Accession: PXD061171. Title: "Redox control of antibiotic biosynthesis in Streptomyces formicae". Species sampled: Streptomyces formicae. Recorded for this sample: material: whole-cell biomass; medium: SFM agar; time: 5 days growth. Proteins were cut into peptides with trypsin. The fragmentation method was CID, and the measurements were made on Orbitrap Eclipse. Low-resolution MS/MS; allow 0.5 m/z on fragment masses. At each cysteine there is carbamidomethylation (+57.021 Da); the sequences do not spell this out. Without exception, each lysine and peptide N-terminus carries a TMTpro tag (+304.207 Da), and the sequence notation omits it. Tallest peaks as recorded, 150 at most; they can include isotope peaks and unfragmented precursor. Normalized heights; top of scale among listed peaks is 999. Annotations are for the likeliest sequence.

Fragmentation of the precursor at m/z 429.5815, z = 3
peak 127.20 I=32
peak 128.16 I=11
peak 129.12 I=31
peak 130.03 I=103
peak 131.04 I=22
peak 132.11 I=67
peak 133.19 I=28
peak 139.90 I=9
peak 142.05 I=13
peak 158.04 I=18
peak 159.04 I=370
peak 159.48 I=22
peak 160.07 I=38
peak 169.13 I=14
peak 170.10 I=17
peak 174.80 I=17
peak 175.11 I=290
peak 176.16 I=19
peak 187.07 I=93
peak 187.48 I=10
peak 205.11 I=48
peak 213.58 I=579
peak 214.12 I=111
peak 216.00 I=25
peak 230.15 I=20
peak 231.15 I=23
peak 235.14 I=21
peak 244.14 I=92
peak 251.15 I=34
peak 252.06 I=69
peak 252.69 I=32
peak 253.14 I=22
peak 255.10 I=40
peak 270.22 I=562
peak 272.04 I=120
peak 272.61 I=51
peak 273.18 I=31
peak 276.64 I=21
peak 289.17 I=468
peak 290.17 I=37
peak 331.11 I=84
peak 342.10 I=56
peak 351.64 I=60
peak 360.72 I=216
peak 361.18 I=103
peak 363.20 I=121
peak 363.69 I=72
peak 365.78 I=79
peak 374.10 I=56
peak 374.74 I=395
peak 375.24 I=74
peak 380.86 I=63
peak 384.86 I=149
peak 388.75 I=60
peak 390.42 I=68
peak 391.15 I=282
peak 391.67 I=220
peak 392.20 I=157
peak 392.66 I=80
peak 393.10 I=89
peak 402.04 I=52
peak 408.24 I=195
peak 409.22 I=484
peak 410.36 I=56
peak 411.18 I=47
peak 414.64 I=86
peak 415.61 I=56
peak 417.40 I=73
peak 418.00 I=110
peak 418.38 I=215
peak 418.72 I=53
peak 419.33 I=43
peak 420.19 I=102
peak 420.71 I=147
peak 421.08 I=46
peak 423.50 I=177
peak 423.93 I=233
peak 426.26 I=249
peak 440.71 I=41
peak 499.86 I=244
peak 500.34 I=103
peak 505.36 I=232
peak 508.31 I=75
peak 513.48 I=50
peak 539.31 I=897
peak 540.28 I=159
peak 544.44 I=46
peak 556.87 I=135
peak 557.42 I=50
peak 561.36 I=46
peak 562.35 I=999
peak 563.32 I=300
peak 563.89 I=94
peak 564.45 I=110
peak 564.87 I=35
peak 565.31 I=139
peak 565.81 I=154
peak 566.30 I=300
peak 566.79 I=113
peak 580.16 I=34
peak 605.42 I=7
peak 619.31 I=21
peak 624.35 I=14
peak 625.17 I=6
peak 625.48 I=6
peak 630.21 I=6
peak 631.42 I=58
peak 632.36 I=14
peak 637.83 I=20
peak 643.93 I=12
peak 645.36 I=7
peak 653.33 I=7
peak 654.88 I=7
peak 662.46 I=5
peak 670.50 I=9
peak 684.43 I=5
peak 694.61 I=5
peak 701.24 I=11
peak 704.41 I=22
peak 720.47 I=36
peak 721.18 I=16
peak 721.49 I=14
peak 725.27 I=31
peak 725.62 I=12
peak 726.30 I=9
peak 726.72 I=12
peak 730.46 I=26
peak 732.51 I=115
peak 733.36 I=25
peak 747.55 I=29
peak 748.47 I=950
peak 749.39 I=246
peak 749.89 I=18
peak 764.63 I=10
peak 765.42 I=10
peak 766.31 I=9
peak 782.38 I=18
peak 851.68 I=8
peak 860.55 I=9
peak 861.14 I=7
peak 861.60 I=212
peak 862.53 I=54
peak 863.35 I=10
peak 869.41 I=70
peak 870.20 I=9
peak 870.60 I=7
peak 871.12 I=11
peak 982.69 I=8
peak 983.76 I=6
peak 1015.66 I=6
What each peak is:
  175.11 y1
  289.17 y2
  426.26 y3
  213.58 y3++
  539.31 y4
  270.22 y4++
  363.20 y5++
  391.67 y6++
  869.41 y7
  418.38 b1
  505.36 b2
  562.35 b3
  748.47 b4
  374.74 b4++
  861.60 b5
  499.86 b6++
  556.87 b7++
  408.24 y3-H2O
  409.22 y3-NH3
  730.46 b4-H2O
  390.42 a1
  423.93 p-H2O+++
  159.04 imm. W
  410.36 y3-NH3 isotope
  540.28 y4 isotope
  563.32 b3 isotope
  749.39 b4 isotope
  862.53 b5 isotope
Interpretation: LSGWLHNR - near certain, 99%
Modified residues: only the fixed ones
Molecular formula: C52[13C]7H92N16[15N]2O14
Explained intensity: 60%
Bonds covered: 7 of 7
From protein: Aspartate--tRNA ligase (aspS, A0ABY3WCB5)
Protein positions: 23-30
Taxon: Streptomyces formicae
Precursor neutral mass: 1285.723 Da
Order taken from the database: none